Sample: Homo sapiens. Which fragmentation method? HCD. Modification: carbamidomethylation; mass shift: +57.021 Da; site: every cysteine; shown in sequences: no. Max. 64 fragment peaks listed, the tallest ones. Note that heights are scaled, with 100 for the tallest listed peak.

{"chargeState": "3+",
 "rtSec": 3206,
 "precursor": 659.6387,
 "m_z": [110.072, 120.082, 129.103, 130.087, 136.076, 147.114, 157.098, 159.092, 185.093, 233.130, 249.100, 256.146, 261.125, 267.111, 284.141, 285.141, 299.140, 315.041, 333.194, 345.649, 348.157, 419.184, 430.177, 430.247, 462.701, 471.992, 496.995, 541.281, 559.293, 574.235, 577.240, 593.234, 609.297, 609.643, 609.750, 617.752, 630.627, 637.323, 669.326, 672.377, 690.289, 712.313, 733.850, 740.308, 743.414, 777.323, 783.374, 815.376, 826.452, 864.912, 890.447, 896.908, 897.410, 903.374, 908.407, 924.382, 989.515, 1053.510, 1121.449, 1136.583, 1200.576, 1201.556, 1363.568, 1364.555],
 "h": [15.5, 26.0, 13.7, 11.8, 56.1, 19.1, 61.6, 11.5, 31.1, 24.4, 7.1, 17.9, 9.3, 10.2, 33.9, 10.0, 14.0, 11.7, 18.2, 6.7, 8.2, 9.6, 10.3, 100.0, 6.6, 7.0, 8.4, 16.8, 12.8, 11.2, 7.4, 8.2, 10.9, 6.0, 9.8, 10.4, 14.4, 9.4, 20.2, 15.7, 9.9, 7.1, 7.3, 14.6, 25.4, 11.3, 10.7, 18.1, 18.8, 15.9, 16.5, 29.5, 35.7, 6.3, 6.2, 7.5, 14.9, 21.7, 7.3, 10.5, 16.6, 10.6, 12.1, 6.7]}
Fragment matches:
147.114	y1 +K
333.194	y2 +W
430.247	y3 +P
559.293	y4 +E
672.377	y5 +L
743.414	y6 +A
890.447	y7 +M[Oxidation]
1053.510	y8 +Y
1200.576	y9 +F
669.326	y10++ +H
733.850	y11++ +E
815.376	y12++ +Y
896.908	y13++ +Y
630.627	y14+++ +P
185.093	b2 +SP
348.157	b3 +Y
777.323	b6 +YEH
924.382	b7 +F
462.701	b7++
617.752	b9++ +YM[Oxidation]
129.103	y1-H2O
130.087	y1-NH3
541.281	y4-H2O
826.452	y7-CH4SO
989.515	y8-CH4SO
1136.583	y9-CH4SO
637.323	y10-CH4SO++
783.374	y12-CH4SO++
864.912	y13-CH4SO++
157.098	a2
233.130	internal PY-CO
249.100	internal EH-H2O
256.146	internal PW-CO
261.125	internal PY
267.111	internal EH
284.141	internal PW
430.177	internal YEH
577.240	internal YEHF
593.234	internal YYEH
690.289	internal PYYEH
110.072	H immonium
120.082	F immonium
136.076	Y immonium
159.092	W immonium
897.410	y13++ 13C
Top candidate: SPYYEHFYM[Oxidation]ALEPWK, probability 99%
PTMs: oxidation on M9 | Intensity explained: 83% | Bond coverage: 14 of 14 | Protein match: Protein O-glucosyltransferase 3 (POGLUT3, Q7Z4H8) | Protein positions: 397-411 | Neutral mass: 1975.894 Da | Order taken from the database: none